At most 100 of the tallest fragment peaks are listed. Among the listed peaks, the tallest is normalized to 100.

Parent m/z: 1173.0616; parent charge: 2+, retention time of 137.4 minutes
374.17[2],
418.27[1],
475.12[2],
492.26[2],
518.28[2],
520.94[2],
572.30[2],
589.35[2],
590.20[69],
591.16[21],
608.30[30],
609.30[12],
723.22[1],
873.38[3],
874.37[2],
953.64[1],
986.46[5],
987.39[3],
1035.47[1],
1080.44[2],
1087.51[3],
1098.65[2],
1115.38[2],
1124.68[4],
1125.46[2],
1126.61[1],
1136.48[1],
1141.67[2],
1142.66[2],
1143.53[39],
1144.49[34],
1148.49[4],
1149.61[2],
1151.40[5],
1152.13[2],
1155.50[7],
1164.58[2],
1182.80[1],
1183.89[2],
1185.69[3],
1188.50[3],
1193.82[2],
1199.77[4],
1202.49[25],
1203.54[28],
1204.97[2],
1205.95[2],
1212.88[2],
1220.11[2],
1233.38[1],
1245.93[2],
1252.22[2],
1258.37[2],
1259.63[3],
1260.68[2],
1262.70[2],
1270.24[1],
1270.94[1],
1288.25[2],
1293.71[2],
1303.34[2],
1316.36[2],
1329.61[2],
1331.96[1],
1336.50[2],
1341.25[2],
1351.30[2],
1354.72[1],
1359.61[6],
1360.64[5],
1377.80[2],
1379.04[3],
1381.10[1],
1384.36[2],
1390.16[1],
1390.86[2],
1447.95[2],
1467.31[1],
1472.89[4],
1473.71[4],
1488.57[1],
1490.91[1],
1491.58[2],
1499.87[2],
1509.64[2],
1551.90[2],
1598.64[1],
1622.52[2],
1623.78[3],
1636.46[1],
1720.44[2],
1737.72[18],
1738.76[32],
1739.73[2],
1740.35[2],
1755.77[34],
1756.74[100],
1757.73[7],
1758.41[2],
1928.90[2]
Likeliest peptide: [TMT6plex]-STGDPWLTDGSYLDGTGFAR
Confidence in the match: 99%
Molecular formula: C101[13C]4H154N25[15N]O35
Theoretical neutral mass: 2344.1174 Da
Error: -3.7 ppm
Intensity explained: 54%
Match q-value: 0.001
Source protein: Laminin subunit alpha-5 (LAMA5, O15230)
Location: 2934-2953
Taxon: Homo sapiens
Order not fixed by the main ion series: S1-D4, P5-W6, S11-D14, G15-R20
Assigned peaks:
590.20: b4+
1143.53: y11+
1755.77: y16+
1144.49: y11+ iso1
1738.76: y16-NH3+
608.30: y6+
1202.49: b9+
591.16: b4+ iso1
1737.72: b14+
609.30: y6+ iso1
1359.61: y13+
1360.64: y13+ iso1
986.46: b7+
1259.63: b10+
987.39: b7+ iso1
1087.51: b8+
873.38: b6+
572.30: b4-H2O+
1739.73: y16-NH3+ iso1
874.37: b6+ iso1
1260.68: b10+ iso1

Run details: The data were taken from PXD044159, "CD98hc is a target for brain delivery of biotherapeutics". The material is from Homo sapiens. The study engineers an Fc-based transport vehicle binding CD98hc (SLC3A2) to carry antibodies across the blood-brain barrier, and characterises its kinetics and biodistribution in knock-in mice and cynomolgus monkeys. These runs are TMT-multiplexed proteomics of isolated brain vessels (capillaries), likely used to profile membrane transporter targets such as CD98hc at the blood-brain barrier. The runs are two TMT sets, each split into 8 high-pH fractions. The proteins were cleaved with trypsin. The measurements used Orbitrap Fusion as the mass spectrometer and CID for fragmentation. MS2 resolution: low (0.5 m/z tolerance).